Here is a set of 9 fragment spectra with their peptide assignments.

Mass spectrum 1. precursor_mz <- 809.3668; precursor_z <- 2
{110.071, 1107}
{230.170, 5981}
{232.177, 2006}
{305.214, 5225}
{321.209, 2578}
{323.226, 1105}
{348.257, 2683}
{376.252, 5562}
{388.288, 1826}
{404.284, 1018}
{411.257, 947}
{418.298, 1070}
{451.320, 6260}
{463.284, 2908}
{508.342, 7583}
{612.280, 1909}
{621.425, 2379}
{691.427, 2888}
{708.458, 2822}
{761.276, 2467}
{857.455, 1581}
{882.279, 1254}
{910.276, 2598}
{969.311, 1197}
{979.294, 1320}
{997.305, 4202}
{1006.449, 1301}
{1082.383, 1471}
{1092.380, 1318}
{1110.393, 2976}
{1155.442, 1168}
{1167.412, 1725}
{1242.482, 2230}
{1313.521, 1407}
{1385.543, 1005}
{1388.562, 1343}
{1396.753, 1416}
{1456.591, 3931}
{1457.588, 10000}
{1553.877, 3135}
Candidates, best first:
#1 [+304.2071]-ASC[+45.9877]C[+45.9877]C[+45.9877]SLGK[+304.2071] - good
What each peak is: 305.214 tag ion, 348.257 a(1), 376.252 b(1), 451.320 y(1), 463.284 b(2), 508.342 y(2), 612.280 b(3), 621.425 y(3), 691.427 y(4)-NH3, 708.458 y(4), 761.276 b(4), 857.455 y(5), 882.279 a(5), 910.276 b(5), 969.311 a(6), 979.294 b(6)-H2O, 997.305 b(6), 1006.449 y(6), 1092.380 b(7)-H2O, 1110.393 b(7), 1155.442 y(7), 1167.412 b(8), 1242.482 y(8)

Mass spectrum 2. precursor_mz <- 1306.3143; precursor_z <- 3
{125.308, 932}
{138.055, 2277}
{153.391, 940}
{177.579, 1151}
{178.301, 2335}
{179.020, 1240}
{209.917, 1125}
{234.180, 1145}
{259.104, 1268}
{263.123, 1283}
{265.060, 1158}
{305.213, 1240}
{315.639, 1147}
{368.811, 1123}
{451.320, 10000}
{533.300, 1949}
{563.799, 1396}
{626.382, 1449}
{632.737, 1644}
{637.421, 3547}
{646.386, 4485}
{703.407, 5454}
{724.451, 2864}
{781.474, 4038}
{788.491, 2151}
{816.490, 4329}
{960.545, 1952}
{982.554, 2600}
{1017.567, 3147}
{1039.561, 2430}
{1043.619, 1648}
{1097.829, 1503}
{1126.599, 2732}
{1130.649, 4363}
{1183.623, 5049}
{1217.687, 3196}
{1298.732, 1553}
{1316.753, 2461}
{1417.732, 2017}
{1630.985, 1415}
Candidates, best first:
#1 (tmtpro)-GGGGLGLGSGLSVGGSGFSAGSSQGGM(ox)SFGSGGGSGSSVK(tmtpro) - good
What each peak is: 259.104 int(GGSG), 305.213 tag ion, 451.320 y(1), 533.300 b(4), 563.799 y(10) 2+, 637.421 y(3), 646.386 b(5), 703.407 b(6), 724.451 y(4), 781.474 y(5), 788.491 a(7), 816.490 b(7), 960.545 b(9), 982.554 y(8), 1017.567 b(10), 1039.561 y(9), 1126.599 y(10), 1130.649 b(11), 1183.623 y(11), 1217.687 b(12), 1298.732 b(13)-H2O, 1316.753 b(13), 1417.732 y(13)

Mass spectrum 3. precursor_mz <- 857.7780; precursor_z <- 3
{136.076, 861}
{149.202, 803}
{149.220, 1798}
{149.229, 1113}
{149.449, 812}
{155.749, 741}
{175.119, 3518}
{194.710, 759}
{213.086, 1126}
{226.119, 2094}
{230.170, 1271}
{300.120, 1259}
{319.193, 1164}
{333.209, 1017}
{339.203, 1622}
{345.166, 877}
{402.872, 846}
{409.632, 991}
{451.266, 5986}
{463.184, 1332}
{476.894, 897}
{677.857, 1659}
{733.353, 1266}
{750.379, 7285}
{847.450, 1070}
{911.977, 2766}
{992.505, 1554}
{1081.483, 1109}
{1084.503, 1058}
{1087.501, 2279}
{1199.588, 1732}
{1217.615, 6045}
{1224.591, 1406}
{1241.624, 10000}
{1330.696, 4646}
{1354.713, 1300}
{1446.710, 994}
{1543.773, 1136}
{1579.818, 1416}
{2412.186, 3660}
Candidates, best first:
#1 (tmtpro)-YYRQNPDIPQLEPSDYLR - good
What each peak is: 136.076 imm(Y), 175.119 y(1), 213.086 int(PD), 226.119 int(PQ), 300.120 int(PSD), 339.203 int(IPQ), 451.266 y(3), 463.184 int(PSDY), 677.857 b(8) 2+, 733.353 y(6)-NH3, 750.379 y(6), 992.505 y(8), 1217.615 y(10), 1224.591 b(7)-NH3, 1241.624 b(7), 1330.696 y(11), 1354.713 b(8), 1579.818 b(10)

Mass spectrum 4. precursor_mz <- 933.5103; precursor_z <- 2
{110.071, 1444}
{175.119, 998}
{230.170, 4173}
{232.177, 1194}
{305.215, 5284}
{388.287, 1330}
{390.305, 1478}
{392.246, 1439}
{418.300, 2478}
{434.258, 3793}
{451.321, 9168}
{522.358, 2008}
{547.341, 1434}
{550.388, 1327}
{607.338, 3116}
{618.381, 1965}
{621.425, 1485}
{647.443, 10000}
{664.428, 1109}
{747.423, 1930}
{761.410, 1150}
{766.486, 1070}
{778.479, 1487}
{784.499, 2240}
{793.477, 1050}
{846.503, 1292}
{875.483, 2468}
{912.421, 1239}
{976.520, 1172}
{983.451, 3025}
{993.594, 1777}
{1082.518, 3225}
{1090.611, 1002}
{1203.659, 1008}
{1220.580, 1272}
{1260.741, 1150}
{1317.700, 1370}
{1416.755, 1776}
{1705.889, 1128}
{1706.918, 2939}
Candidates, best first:
#1 [+304.2071]-ISEC[+45.9877]EAVHPVK[+304.2071] - good
What each peak is: 110.071 imm(H), 305.215 tag ion, 390.305 a(1), 418.300 b(1), 451.321 y(1), 550.388 y(2), 647.443 y(3), 766.486 y(4)-H2O, 784.499 y(4), 912.421 b(5), 983.451 b(6), 1082.518 b(7)

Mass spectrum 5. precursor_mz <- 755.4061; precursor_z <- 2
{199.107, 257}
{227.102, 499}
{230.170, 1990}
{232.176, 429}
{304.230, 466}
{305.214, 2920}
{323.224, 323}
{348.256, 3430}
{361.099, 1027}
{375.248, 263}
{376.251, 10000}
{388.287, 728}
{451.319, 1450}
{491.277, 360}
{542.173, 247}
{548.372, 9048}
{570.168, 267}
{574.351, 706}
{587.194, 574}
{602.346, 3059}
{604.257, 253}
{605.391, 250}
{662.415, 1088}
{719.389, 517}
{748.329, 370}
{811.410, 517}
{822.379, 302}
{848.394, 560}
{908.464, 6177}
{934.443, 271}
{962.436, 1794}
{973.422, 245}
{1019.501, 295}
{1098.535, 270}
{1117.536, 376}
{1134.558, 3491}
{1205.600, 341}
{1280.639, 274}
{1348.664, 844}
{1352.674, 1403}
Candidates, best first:
#1 [+304.2071]-APEPC[+45.9877]NPK[+304.2071] - good
What each peak is: 199.107 int(PE-CO), 227.102 int(PE), 305.214 tag ion, 348.256 a(1), 361.099 int(PC[+45.9877]N), 376.251 b(1), 451.319 y(1), 548.372 y(2), 574.351 a(3), 587.194 int(PEPC[+45.9877]N), 602.346 b(3), 662.415 y(3), 811.410 y(4), 848.394 b(5), 908.464 y(5), 934.443 a(6), 962.436 b(6), 1019.501 y(6)-H2O, 1117.536 y(7)-NH3, 1134.558 y(7)

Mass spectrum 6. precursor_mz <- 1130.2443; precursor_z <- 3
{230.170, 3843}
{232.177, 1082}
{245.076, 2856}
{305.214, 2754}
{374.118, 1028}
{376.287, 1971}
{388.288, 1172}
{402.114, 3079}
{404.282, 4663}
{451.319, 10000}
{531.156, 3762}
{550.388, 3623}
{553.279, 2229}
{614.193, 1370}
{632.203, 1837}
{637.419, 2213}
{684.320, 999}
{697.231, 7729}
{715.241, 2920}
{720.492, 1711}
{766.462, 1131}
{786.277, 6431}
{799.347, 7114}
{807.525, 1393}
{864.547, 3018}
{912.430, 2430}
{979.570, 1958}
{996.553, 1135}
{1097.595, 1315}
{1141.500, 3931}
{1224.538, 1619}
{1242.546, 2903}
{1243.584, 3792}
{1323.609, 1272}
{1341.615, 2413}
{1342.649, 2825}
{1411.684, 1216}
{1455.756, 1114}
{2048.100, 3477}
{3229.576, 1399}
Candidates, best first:
#1 [+304.2071]-VC[+45.9877]MDLNDTVPEYK[+304.2071]ETTEESVK[+304.2071] - good
What each peak is: 305.214 tag ion, 376.287 a(1), 404.282 b(1), 451.319 y(1), 550.388 y(2), 553.279 b(2), 637.419 y(3), 684.320 b(3), 766.462 y(4), 799.347 b(4), 912.430 b(5), 996.553 y(6), 1097.595 y(7), 1141.500 b(7), 1224.538 b(8)-H2O, 1242.546 b(8), 1323.609 b(9)-H2O, 1341.615 b(9), 2048.100 y(12)

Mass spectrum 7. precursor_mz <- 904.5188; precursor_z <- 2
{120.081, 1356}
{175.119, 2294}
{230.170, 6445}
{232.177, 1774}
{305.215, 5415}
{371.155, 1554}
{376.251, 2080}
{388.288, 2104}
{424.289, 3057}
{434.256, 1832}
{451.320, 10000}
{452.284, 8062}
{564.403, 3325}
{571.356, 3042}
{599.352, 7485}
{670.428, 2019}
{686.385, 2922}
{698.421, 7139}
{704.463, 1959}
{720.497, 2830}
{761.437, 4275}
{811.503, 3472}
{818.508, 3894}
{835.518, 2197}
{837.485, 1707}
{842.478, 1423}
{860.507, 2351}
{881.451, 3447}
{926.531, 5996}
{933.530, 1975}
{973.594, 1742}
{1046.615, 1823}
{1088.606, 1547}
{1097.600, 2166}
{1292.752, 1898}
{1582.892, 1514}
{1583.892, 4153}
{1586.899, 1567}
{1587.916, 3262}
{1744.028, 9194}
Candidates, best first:
#1 (tmtpro)-FFVLDNGM(ox)LK(tmtpro) - firm
What each peak is: 120.081 imm(F), 305.215 tag ion, 424.289 a(1), 451.320 y(1), 452.284 b(1), 564.403 y(2), 571.356 a(2), 599.352 b(2), 670.428 a(3), 698.421 b(3), 704.463 y(4)-CH4SO, 811.503 b(4), 818.508 y(5)-CH4SO, 926.531 b(5), 933.530 y(6)-CH4SO, 1046.615 y(7)-CH4SO, 1097.600 b(7), 1292.752 y(9)-CH4SO

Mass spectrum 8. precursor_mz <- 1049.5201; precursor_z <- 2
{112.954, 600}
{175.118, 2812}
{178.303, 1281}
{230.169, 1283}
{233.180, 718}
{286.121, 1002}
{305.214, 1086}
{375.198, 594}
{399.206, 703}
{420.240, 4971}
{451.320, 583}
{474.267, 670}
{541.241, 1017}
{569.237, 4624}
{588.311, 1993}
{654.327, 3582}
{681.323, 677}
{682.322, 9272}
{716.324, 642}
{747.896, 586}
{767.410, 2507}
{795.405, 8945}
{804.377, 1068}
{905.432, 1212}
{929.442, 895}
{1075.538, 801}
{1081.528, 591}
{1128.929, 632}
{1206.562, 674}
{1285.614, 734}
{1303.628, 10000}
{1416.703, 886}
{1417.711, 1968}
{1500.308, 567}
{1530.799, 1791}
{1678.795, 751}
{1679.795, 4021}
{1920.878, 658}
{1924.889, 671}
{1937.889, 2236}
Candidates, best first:
#1 [+304.2071]-DC[+45.9877]LIPMGITSENVAER - good
What each peak is: 175.118 y(1), 286.121 int(PMG), 305.214 tag ion, 375.198 y(3), 399.206 int(IPMG), 420.240 b(1), 474.267 y(4), 541.241 a(2), 569.237 b(2), 588.311 y(5), 654.327 a(3), 682.322 b(3), 767.410 a(4), 795.405 b(4), 804.377 y(7), 905.432 y(8), 1075.538 y(10), 1285.614 y(12)-H2O, 1303.628 y(12), 1416.703 y(13), 1678.795 y(15)

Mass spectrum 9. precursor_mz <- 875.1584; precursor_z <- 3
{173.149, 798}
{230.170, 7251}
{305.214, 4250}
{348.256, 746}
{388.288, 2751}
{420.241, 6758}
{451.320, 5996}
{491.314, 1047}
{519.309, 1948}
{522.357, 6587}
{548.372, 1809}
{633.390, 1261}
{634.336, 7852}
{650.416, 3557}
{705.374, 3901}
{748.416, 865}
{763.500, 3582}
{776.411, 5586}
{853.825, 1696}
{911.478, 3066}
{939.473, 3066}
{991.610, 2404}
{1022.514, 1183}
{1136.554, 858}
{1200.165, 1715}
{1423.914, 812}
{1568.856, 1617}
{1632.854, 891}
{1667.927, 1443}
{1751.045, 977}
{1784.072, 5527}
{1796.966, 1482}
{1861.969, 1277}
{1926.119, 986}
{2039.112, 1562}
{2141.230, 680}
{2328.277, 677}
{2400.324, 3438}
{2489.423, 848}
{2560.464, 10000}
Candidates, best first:
#1 (tmtpro)-DVDAAYM(ox)NK(tmtpro)VELQAK(tmtpro) - firm
What each peak is: 305.214 tag ion, 420.241 b(1), 451.320 y(1), 491.314 a(2), 519.309 b(2), 522.357 y(2), 633.390 y(3)-NH3, 634.336 b(3), 650.416 y(3), 705.374 b(4), 748.416 a(5), 763.500 y(4), 776.411 b(5), 853.825 p-CH4SO 3+, 911.478 a(6), 939.473 b(6), 991.610 y(6), 1022.514 b(7)-CH4SO, 1136.554 b(8)-CH4SO, 1423.914 y(7), 1568.856 b(9)-CH4SO, 1632.854 b(9), 1667.927 b(10)-CH4SO, 1796.966 b(11)-CH4SO, 1926.119 y(12)-CH4SO

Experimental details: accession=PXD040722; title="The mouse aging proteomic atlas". The sample comes from Mus musculus. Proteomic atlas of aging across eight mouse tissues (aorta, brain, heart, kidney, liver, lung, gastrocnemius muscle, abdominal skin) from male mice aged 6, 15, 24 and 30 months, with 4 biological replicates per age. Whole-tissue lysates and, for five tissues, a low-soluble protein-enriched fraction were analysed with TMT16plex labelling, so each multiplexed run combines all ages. Proteins were digested with trypsin. MS instrument: Orbitrap Fusion Lumos.